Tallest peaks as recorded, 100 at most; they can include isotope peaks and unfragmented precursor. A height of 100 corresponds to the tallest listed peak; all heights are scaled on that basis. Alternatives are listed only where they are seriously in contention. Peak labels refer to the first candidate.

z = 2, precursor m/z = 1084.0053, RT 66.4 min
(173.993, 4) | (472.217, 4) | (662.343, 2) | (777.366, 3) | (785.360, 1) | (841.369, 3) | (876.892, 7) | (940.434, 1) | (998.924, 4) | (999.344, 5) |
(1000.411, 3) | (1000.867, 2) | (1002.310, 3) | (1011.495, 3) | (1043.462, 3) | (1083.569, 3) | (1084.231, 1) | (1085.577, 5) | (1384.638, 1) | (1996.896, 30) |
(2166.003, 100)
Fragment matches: y6 at 662.34, y7 +D at 777.37, y8 +Y at 940.43, y15++ at 876.89, y17 +PF at 1996.90
Ranked matches: {"AVPFPNNEQMVYDTGEDLK": "high, 90%"}
Formula: C95H143N23O33S
Precursor mass error: +1.0 ppm
Matched intensity: 23%
Backbone bonds with an ion: 5 of 18
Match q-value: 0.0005
Neutral mass: 2165.996 Da

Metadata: The sample was taken from Flavobacterium johnsoniae. Conditions of this sample: medium: CYE medium. Enzymatic digestion was performed using trypsin. Measured on timsTOF Pro.